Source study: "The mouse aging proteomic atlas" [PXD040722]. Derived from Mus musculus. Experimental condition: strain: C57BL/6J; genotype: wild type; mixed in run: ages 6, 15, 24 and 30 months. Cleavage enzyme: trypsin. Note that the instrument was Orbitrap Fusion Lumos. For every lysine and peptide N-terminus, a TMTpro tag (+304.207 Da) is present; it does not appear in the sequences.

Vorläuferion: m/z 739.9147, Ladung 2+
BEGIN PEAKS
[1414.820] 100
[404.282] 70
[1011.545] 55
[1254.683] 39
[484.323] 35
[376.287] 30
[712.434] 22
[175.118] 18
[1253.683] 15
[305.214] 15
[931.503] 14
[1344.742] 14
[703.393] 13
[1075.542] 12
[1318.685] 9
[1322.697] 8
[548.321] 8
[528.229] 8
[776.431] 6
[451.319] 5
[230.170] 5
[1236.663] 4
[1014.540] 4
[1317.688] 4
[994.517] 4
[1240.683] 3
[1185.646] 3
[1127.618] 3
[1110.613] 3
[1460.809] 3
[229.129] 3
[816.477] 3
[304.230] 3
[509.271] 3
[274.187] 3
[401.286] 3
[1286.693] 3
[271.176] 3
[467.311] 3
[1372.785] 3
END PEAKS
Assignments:
  175.118 y1
  271.176 y2-NH3
  305.214 cleaved tag
  376.287 a1
  401.286 y3
  404.282 b1
  484.323 y4-CH4SO
  528.229 internal PSDLD
  548.321 y4
  703.393 b4
  712.434 y6-CH4SO
  776.431 y6
  816.477 b5
  931.503 b6
  1011.545 y9-CH4SO
  1014.540 b7-CH4SO
  1075.542 y9
  1127.618 b8-CH4SO
  1286.693 b9-H2O
Interpretation: VPSDLDM[+15.9949]LLR
Confidence: confident, 99%
Could also be: nothing close
PTMs: oxidation on M7; Formula: C58[13C]7H112N14[15N]2O20S; Share of listed intensity explained: 58%; Bonds covered: 6 of 9; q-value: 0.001; Source protein: Phospholipid transfer protein (Pltp, P55065); Location: 295-304; Residues whose order the peaks leave open: P2-D4